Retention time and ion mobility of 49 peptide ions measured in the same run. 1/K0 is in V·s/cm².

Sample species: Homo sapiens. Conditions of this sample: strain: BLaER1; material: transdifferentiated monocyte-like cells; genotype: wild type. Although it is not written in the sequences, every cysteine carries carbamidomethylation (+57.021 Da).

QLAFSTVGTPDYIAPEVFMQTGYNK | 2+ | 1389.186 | 87.2 min | 1.383
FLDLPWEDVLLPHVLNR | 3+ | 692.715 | 92.3 min | 0.947
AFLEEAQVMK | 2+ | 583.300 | 50.0 min | 0.895
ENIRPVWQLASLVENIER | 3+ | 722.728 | 88.2 min | 0.888
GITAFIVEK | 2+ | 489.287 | 54.4 min | 0.850
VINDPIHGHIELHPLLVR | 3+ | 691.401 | 62.1 min | 0.940
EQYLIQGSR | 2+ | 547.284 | 23.3 min | 0.871
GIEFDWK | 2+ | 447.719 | 57.8 min | 0.762
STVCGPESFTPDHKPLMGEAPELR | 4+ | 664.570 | 57.9 min | 0.914
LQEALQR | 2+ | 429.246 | 11.5 min | 0.779
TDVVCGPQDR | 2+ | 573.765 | 12.2 min | 0.885
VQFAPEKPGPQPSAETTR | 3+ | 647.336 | 26.9 min | 0.853
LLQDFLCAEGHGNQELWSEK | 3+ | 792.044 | 75.0 min | 0.912
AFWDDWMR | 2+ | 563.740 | 83.3 min | 0.872
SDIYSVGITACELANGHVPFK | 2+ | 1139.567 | 80.2 min | 1.415
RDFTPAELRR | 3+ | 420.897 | 18.4 min | 0.723
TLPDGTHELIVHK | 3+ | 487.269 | 27.4 min | 0.773
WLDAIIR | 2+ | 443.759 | 66.4 min | 0.781
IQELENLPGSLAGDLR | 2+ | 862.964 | 76.2 min | 1.074
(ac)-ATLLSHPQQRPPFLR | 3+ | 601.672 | 65.9 min | 0.862
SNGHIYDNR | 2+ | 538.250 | 6.2 min | 0.855
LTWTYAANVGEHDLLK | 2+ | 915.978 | 70.5 min | 1.198
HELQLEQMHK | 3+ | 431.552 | 13.4 min | 0.735
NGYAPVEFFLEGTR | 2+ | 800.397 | 84.3 min | 1.042
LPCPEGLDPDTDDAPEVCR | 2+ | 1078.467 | 58.6 min | 1.158
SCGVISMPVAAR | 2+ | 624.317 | 45.7 min | 0.924
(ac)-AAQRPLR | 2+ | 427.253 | 8.8 min | 0.772
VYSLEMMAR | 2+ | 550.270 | 51.9 min | 0.867
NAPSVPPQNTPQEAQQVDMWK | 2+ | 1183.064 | 57.6 min | 1.238
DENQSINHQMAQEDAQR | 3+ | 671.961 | 16.3 min | 0.833
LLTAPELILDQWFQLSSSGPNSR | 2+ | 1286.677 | 95.2 min | 1.340
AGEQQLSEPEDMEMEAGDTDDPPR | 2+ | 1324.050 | 53.0 min | 1.285
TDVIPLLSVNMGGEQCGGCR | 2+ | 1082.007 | 80.0 min | 1.209
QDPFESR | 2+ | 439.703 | 14.7 min | 0.778
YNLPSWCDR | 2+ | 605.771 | 52.2 min | 0.902
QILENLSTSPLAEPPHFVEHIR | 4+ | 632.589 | 72.2 min | 0.899
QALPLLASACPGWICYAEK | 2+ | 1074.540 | 85.5 min | 1.223
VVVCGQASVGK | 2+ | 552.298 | 14.5 min | 0.881
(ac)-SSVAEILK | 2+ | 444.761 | 34.8 min | 0.796
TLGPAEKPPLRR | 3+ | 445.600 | 13.1 min | 0.708
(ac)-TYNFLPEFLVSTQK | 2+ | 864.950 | 91.2 min | 1.074
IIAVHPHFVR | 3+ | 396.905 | 25.8 min | 0.752
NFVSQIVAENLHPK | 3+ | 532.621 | 69.9 min | 0.821
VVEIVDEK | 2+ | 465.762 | 21.2 min | 0.818
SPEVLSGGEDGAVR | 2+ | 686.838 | 27.4 min | 0.944
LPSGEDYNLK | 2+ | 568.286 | 29.7 min | 0.883
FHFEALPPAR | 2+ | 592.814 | 45.4 min | 0.904
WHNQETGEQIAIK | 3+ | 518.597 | 24.6 min | 0.826
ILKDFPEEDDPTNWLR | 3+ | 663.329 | 74.6 min | 0.852